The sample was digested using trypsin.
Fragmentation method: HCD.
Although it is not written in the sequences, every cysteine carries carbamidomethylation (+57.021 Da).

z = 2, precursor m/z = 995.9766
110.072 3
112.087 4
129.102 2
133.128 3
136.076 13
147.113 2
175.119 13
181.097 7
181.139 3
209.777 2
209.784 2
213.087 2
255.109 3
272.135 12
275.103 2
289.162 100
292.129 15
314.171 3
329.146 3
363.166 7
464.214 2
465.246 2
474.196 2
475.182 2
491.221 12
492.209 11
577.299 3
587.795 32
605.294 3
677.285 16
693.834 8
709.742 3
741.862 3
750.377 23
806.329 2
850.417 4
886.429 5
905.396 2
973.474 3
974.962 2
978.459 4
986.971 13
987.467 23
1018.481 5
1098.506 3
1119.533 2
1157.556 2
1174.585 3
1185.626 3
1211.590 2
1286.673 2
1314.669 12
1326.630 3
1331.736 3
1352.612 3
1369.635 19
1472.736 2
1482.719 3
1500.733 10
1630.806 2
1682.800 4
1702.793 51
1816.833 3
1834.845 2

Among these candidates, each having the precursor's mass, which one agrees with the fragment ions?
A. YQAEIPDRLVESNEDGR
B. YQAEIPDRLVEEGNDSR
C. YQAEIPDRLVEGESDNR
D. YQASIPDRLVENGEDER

C: YQAEIPDRLVEGESDNR. b and y ions matched: 18 for A, 20 for B, 22 for C and 5 for D.

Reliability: almost certain, 99%
Fragment assignments: immonium R-NH3 = 112.09 | immonium Y = 136.08 | y1 = 175.12 | internal PD = 213.09 | y2-NH3 = 272.14 | b2-NH3 = 275.10 | y2 = 289.16 | b2 = 292.13 | internal AEI = 314.17 | internal QAE = 329.15 | b3 = 363.17 | a4 = 464.21 | b4-H2O = 474.20 | b4-NH3 = 475.18 | y4 = 491.22 | b4 = 492.21 | a5 = 577.30 | y10^2+ = 587.80 | b5 = 605.29 | y6 = 677.29 | y12^2+ = 693.83 | b13-H2O^2+ = 741.86 | y13^2+ = 750.38 | y7 = 806.33 | y15^2+ = 850.42 | y8 = 905.40 | b8 = 973.47 | precursor-H2O^2+ = 986.97 | precursor-NH3^2+ = 987.47 | y9 = 1018.48 | y10-NH3 = 1157.56 | y10 = 1174.59 | b10 = 1185.63 | a11 = 1286.67 | b11 = 1314.67 | y12-NH3 = 1369.64 | a13 = 1472.74 | b13-H2O = 1482.72 | b13 = 1500.73 | y15-NH3 = 1682.80 | b15 = 1702.79 | b16 = 1816.83